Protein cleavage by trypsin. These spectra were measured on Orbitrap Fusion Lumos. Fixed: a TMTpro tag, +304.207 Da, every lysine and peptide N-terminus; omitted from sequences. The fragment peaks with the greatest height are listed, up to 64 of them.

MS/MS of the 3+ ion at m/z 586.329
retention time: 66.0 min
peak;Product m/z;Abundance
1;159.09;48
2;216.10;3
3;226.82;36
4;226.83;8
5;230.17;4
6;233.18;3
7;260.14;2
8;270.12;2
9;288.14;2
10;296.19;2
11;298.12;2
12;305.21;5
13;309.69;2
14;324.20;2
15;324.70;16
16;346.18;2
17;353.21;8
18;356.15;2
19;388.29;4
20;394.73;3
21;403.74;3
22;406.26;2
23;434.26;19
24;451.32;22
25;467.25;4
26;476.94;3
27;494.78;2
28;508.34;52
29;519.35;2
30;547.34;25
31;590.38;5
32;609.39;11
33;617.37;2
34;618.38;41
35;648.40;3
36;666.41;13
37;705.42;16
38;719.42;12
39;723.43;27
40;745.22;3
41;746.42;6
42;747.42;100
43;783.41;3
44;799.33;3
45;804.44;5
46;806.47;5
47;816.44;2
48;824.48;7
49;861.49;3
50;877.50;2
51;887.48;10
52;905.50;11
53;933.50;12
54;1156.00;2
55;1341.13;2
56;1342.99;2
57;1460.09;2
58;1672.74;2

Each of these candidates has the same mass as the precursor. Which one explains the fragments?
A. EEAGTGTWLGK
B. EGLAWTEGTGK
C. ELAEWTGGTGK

C
Matching the b and y ions to the spectrum gives 3 for A, 6 for B and 11 for C.

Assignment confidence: 99%
What each peak is:
mz,ion
747.42,b4
508.34,y2
159.09,W immonium
618.38,b3
723.43,y5
547.34,b2
451.32,y1
434.26,b1
324.70,y4-H2O^2
705.42,y5-H2O
666.41,y4
933.50,b5
719.42,a4
609.39,y3
905.50,a5
353.21,y5-H2O^2
824.48,y6
806.47,y6-H2O
590.38,a3
305.21,tag ion
216.10,int(TGG)
648.40,y4-H2O
403.74,y6-H2O^2
519.35,a2
296.19,y3-H2O^2
270.12,int(WT-H2O)
288.14,int(WT)
260.14,int(WT-CO)
406.26,a1